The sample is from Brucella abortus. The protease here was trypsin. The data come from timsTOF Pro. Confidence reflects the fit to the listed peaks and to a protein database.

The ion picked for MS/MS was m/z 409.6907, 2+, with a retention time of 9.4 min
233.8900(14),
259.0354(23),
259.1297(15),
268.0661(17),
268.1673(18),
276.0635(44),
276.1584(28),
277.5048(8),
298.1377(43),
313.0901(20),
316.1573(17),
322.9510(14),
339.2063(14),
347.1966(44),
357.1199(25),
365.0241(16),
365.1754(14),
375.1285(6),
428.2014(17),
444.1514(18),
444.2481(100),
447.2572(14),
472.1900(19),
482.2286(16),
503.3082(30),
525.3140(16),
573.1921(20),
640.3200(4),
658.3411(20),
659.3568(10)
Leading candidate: C[Carbamidomethyl]DVPAEK (almost certain)
Modifications: carbamidomethylation on C1; Bond coverage: 5 of 6; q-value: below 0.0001; Taxon: Brucella abortus; Neutral mass: 817.367 Da
Labelled peaks:
ion	m/z
y4	444.2481
b2	276.0635
y3	347.1966
y2	276.1584
b3-18	357.1199
y6	658.3411
b4	472.1900
internal VPA	268.1673
y5-18	525.3140
y2-17	259.1297
b3	375.1285
y6-18	640.3200